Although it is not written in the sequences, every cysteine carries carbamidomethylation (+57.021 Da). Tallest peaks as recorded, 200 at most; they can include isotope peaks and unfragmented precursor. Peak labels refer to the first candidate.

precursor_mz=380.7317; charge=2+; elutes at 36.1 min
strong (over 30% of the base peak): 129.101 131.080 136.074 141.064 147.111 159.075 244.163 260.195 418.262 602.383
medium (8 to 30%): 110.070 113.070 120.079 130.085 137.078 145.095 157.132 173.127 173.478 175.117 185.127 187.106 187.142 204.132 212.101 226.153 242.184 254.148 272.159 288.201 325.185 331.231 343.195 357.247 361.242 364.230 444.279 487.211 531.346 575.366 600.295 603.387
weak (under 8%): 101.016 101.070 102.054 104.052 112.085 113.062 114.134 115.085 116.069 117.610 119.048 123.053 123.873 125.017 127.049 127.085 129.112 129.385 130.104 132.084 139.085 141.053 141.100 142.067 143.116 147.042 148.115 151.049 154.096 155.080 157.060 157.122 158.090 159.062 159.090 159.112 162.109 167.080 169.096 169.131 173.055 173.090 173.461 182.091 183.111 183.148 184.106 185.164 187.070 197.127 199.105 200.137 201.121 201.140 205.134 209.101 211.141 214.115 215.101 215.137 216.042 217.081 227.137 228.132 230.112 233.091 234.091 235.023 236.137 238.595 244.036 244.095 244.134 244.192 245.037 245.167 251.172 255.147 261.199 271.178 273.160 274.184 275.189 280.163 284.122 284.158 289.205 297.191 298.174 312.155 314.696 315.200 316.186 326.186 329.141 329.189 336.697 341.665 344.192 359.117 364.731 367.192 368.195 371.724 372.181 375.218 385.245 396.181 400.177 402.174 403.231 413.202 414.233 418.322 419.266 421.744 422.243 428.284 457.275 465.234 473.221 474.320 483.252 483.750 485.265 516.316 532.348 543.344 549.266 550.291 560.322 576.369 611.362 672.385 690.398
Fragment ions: 147.111 [y1], 260.195 [y2], 331.231 [y3], 418.262 [y4], 531.346 [y5], 602.383 [y6], 159.075 [b2], 230.112 [b3], 343.195 [b4], 129.101 [y1-H2O], 130.085 [y1-NH3], 242.184 [y2-H2O], 201.121 [y4-NH3++], 141.064 [b2-H2O], 212.101 [b3-H2O], 325.185 [b4-H2O], 483.252 [b6-H2O], 131.080 [a2], 315.200 [a4], 371.724 [parent-H2O++], 254.148 [ALS-H2O internal], 272.159 [ALS internal], 385.245 [LSAL internal], 132.084 [a2 iso1], 142.067 [b2-H2O iso1], 148.115 [y1 iso1], 261.199 [y2 iso1], 273.160 [ALS internal iso1], 326.186 [b4-H2O iso1], 419.266 [y4 iso1], 532.348 [y5 iso1], 603.387 [y6 iso1]
Candidate: GTALSALK
Reliability: near certain
Competing matches: nothing close
PTMs: none | Calculated mass: 759.4491 Da | Backbone bonds with an ion: 6 of 7 | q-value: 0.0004 | Observed mass: 759.449 Da

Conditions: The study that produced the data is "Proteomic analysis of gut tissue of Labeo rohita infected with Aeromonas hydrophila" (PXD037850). Sample origin: Labeo rohita. Sample details: material: intestine tissue; treatment: vehicle (PBS injection); time: 48 hours post infection. Protein cleavage by trypsin. Instrument and fragmentation method: Orbitrap Fusion, HCD.